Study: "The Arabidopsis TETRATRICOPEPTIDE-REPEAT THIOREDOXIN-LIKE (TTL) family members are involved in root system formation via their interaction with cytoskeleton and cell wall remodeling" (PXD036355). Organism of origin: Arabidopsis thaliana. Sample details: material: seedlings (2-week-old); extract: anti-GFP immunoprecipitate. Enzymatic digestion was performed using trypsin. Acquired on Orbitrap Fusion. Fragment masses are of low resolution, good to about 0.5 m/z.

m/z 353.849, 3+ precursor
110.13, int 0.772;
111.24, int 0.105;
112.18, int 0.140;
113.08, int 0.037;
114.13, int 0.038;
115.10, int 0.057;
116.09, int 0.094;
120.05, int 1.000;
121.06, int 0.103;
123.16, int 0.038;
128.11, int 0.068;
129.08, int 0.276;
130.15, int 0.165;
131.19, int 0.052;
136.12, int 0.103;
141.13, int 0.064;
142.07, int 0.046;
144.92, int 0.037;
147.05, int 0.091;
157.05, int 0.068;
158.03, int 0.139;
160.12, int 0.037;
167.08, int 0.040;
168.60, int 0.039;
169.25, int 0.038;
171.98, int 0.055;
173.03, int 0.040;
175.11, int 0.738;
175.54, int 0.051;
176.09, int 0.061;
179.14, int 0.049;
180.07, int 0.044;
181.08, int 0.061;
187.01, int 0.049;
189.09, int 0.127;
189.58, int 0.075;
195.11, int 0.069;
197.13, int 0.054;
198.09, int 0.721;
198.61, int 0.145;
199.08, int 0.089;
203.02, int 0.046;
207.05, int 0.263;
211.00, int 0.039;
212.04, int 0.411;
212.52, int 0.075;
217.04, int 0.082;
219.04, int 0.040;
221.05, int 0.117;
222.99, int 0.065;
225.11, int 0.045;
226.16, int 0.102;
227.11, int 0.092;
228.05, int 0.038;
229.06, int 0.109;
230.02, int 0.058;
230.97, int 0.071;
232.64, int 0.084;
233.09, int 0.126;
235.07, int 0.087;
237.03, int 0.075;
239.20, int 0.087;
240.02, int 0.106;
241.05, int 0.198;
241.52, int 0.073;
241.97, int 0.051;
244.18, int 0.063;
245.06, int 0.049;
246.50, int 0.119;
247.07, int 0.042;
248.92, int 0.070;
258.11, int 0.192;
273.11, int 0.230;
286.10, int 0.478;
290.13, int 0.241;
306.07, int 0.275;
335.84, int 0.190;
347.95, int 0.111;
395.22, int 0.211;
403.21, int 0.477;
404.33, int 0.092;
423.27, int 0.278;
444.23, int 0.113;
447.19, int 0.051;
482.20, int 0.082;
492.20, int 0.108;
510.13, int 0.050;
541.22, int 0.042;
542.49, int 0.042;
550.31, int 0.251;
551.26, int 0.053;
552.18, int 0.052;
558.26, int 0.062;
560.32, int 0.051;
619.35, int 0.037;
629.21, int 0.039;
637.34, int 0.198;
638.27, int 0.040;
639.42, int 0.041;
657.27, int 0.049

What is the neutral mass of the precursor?
The calculation (m/z − 1.00728) × 3 returns 1058.525 Da.

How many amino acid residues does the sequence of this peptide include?
The peptide is 8 residues long.

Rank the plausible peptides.
REHSFLDR, confident, 99%

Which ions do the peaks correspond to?
- 110.13: immonium H
- 120.05: immonium F
- 129.08: a1+
- 158.03: y1-NH3+
- 175.11: y1+
- 212.04: b3++
- 258.11: a2+
- 273.11: y2-NH3+
- 286.10: b2+
- 290.13: y2+
- 347.95: parent-H2O+++
- 395.22: a3+
- 403.21: y3+
- 404.33: y3+ isotope
- 423.27: b3+
- 492.20: b4-H2O+
- 550.31: y4+
- 551.26: y4+ isotope
- 637.34: y5+
- 638.27: y5+ isotope
- 657.27: b5+

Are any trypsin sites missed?
n = 1; after R1.

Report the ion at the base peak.
m/z 120.05 is due to immonium F, that is, the immonium ion of phenylalanine.